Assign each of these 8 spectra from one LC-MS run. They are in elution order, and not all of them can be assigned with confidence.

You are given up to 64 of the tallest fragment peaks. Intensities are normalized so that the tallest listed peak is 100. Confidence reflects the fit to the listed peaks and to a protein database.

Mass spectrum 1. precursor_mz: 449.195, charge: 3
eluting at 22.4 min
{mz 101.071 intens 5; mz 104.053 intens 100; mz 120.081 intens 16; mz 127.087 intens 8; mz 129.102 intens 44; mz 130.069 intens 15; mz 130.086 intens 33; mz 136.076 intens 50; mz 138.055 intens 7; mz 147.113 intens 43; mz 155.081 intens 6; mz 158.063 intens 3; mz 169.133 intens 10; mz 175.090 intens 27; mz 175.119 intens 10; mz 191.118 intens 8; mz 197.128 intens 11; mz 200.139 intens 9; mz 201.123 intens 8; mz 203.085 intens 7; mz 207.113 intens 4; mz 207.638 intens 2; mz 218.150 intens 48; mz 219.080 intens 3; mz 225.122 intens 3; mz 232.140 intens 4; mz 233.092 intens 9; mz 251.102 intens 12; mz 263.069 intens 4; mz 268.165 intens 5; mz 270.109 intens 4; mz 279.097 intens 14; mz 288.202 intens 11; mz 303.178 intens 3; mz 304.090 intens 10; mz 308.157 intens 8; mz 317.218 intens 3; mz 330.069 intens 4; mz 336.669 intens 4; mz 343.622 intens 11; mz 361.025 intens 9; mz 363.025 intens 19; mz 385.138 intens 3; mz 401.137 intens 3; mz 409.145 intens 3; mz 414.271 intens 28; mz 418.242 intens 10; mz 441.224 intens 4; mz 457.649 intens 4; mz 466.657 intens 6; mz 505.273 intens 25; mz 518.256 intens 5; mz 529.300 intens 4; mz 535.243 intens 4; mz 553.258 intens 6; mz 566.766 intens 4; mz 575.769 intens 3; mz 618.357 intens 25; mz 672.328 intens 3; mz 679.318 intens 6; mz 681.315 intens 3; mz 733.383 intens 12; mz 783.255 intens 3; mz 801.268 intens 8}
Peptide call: MAM[Oxidation]DSLQDPVAK and an aluminium ion in place of three protons (+23.958 Da), position not fixed by the fragments [likely]; or M[Oxidation]AMDSLQDPVAK + an aluminium ion in place of three protons (+23.958 Da) (site open) [long shot]
The peaks do not settle the modification site.
Annotation under the best match: 101.071 (Imm-Q), 104.053 (Imm-M), 129.102 (y(1)-H2O), 130.086 (y(1)-NH3), 147.113 (y(1)), 169.133 (int. PV-CO), 175.090 (a(2)), 197.128 (int. PV), 200.139 (y(2)-H2O), 201.123 (y(2)-NH3), 203.085 (b(2)), 207.638 (y(4)^2), 218.150 (y(2)), 219.080 (int. AM[Oxidation]), 263.069 (int. M[Oxidation]D), 268.165 (int. PVA), 317.218 (y(3)), 414.271 (y(4)), 535.243 (y(5)-H2O), 553.258 (y(5)), 681.315 (y(6))

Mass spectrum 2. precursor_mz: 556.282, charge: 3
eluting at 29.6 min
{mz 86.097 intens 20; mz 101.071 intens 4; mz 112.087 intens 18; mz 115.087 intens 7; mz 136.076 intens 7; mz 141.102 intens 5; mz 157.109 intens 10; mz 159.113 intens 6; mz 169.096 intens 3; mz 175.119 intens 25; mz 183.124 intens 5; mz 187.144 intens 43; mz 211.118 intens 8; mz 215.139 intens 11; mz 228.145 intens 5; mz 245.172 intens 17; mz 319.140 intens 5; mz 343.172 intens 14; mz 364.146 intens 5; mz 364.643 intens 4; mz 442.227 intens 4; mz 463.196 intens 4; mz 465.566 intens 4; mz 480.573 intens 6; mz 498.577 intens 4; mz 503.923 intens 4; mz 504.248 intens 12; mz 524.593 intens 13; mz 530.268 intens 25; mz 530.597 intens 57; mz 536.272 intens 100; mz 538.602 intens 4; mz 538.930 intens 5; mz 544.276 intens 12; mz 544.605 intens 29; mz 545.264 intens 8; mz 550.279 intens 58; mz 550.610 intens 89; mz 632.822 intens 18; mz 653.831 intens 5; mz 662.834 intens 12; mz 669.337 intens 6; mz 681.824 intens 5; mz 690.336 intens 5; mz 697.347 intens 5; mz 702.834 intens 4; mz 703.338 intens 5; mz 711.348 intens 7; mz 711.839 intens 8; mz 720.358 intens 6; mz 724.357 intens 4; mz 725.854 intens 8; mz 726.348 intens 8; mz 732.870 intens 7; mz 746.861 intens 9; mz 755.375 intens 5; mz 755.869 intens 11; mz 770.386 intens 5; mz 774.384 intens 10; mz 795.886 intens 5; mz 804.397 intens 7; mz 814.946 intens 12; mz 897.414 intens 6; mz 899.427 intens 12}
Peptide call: no peptide assigned

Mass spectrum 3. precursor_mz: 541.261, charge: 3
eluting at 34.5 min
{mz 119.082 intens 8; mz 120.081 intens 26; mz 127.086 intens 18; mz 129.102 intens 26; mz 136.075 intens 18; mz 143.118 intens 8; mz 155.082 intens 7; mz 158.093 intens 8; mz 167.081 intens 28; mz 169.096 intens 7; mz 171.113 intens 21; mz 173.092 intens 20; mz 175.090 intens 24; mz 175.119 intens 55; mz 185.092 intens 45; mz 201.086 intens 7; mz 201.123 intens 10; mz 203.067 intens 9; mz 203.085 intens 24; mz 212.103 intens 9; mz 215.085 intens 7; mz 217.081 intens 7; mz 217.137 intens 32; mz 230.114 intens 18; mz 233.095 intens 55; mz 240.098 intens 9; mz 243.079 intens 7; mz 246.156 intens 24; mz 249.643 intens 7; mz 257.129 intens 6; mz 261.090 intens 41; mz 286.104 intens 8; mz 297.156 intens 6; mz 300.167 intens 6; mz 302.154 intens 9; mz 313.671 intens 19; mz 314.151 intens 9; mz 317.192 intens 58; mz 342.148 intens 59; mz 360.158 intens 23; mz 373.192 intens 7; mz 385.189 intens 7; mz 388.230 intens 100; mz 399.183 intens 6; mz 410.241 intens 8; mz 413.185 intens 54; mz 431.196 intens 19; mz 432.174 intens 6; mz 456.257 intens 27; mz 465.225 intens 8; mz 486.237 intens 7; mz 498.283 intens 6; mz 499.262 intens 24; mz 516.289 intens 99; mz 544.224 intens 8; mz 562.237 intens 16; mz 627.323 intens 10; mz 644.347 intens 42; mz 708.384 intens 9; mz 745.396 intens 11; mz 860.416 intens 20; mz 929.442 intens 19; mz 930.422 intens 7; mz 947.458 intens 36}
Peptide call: EMVAMLSDTQQAAAR [likely]
Annotation: 143.118 (int. VA-CO), 158.093 (y(1)-NH3), 171.113 (int. VA), 175.090 (int. AM-CO), 175.119 (y(1)), 201.123 (int. LS), 203.067 (int. SD), 203.085 (int. AM), 212.103 (int. TQ-H2O), 217.081 (int. DT), 230.114 (int. TQ), 233.095 (a(2)), 243.079 (b(2)-H2O), 246.156 (y(2)), 261.090 (b(2)), 300.167 (y(3)-NH3), 302.154 (int. MVA), 317.192 (y(3)), 342.148 (b(3)-H2O), 360.158 (b(3)), 388.230 (y(4)), 413.185 (b(4)-H2O), 431.196 (b(4)), 432.174 (int. SDTQ), 465.225 (y(9)-H2O^2), 499.262 (y(5)-NH3), 516.289 (y(5)), 544.224 (b(5)-H2O), 562.237 (b(5)), 627.323 (y(6)-NH3), 644.347 (y(6)), 745.396 (y(7)), 860.416 (y(8)), 929.442 (y(9)-H2O), 930.422 (y(9)-NH3), 947.458 (y(9))

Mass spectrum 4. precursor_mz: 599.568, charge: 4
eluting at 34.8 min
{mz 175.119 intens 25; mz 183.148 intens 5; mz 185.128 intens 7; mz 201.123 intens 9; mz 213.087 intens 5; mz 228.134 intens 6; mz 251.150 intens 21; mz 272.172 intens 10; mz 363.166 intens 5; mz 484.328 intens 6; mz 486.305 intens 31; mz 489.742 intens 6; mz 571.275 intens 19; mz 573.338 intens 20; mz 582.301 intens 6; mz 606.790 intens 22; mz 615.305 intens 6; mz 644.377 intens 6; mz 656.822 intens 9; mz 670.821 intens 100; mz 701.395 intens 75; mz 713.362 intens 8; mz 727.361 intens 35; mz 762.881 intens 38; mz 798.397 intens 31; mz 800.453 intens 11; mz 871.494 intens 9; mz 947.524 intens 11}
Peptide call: LRDADAAAGH[Oxidation]FAQIAAVGASPITR [toss-up]
Annotation: 175.119 (y(1)), 185.128 (int. IA), 228.134 (int. AVG), 486.305 (y(4)), 571.275 (b(5)), 573.338 (y(5)), 606.790 (b(12)^2), 644.377 (y(6)), 670.821 (b(13)^2), 701.395 (y(7)), 713.362 (b(7)), 727.361 (b(14)^2), 762.881 (b(15)^2), 798.397 (b(16)^2), 800.453 (y(8)), 871.494 (y(9))

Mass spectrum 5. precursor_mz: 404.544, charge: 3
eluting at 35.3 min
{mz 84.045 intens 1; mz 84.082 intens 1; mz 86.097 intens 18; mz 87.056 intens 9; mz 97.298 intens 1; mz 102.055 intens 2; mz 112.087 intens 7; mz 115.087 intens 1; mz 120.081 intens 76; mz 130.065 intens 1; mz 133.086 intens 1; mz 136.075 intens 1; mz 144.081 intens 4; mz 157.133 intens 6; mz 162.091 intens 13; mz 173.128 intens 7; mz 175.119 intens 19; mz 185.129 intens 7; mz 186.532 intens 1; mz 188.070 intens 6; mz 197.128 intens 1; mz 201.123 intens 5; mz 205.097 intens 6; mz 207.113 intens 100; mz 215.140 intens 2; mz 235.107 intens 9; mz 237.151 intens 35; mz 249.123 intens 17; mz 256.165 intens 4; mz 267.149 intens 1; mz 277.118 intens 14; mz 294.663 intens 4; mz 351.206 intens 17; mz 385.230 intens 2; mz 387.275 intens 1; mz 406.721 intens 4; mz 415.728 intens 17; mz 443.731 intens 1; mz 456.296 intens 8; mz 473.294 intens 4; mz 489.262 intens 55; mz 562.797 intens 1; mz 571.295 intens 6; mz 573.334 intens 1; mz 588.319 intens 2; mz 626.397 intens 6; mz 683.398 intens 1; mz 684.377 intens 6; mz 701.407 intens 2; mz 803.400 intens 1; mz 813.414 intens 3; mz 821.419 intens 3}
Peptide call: SFFELDAARR [near certain]
PTMs: none
Monoisotopic mass: 1210.6095 Da
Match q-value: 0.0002
Order not shown by the fragments: A7-R9
Annotation: 84.045 (Imm-E-H2O), 86.097 (Imm-L/I), 102.055 (Imm-E), 112.087 (Imm-R-NH3), 120.081 (Imm-F), 175.119 (y(1)), 207.113 (a(2)), 235.107 (b(2)), 237.151 (y(4)^2), 249.123 (int. FE-CO), 277.118 (int. FE), 294.663 (y(5)^2), 351.206 (y(6)^2), 385.230 (y(3)-NH3), 406.721 (y(7)-H2O^2), 415.728 (y(7)^2), 473.294 (y(4)), 489.262 (y(8)^2), 562.797 (y(9)^2), 571.295 (y(5)-NH3), 588.319 (y(5)), 683.398 (y(6)-H2O), 684.377 (y(6)-NH3), 701.407 (y(6)), 813.414 (y(7)-NH3)

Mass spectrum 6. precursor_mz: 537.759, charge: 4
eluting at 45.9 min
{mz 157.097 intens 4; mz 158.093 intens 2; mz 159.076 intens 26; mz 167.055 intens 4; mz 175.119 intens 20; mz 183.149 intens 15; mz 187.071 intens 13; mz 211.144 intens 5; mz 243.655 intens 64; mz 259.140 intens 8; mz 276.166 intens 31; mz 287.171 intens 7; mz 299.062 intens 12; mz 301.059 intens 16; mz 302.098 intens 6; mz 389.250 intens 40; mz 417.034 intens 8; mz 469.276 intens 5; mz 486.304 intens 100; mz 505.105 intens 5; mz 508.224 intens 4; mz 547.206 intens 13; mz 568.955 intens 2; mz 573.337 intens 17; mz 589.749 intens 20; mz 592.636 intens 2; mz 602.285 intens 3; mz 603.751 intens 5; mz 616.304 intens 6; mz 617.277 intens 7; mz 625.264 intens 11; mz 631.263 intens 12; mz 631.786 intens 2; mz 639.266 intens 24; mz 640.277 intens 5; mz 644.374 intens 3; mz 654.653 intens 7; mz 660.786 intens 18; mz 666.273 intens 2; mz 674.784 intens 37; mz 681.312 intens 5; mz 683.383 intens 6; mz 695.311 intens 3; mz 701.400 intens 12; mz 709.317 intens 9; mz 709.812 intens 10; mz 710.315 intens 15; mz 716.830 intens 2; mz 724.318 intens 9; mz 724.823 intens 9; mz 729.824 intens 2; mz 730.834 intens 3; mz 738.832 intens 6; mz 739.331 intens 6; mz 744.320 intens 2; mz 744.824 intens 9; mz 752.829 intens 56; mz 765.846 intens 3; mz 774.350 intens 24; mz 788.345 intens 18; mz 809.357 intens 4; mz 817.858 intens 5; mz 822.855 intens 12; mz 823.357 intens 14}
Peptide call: unidentified

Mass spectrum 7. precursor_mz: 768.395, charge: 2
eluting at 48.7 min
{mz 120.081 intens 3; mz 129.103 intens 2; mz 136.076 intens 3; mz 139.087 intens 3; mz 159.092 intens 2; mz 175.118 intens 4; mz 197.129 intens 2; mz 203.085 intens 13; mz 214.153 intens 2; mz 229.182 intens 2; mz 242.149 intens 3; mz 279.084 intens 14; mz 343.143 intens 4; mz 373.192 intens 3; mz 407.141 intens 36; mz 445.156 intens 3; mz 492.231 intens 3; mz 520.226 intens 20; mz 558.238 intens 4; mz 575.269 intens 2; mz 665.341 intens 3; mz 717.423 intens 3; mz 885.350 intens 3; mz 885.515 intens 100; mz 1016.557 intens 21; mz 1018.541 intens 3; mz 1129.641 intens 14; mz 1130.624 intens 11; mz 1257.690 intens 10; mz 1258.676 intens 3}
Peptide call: M[Oxidation]MQLMPATASLVAR [toss-up]; or MM[Oxidation]QLMPATASLVAR [long shot]
The peaks do not settle the modification site.
Annotation under the best match: 175.118 (y(1)), 214.153 (int. QL-CO), 242.149 (int. QL), 279.084 (b(2)), 343.143 (b(3)-CH4SO), 373.192 (int. MQL), 407.141 (b(3)), 492.231 (a(4)), 520.226 (b(4)), 717.423 (y(7)), 885.515 (y(9)), 1016.557 (y(10)), 1129.641 (y(11)), 1257.690 (y(12))

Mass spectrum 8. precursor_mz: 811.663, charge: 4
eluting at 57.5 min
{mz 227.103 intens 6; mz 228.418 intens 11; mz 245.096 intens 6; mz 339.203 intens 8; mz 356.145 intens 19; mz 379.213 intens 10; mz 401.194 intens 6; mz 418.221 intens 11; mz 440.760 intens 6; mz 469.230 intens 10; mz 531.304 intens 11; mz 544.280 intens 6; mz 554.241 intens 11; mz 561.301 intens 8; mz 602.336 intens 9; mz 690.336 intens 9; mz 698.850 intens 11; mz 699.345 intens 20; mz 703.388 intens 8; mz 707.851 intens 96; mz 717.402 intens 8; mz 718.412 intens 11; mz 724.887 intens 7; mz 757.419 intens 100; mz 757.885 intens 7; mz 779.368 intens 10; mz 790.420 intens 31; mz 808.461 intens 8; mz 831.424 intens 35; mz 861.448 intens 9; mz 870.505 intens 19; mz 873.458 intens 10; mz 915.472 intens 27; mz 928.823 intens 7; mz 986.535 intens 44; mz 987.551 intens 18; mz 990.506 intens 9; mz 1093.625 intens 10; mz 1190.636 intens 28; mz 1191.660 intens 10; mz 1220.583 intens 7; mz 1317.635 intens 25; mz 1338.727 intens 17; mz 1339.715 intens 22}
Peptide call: no confident match

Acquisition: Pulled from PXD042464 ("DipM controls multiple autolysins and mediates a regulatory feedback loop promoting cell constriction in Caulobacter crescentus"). The specimen is from Caulobacter vibrioides. Sample conditions: strain: NA1000 derivative; material: cells; extract: anti-FLAG co-immunoprecipitation after formaldehyde crosslinking. Protein cleavage by trypsin. Mass spectrometer Q Exactive Plus, fragmentation HCD.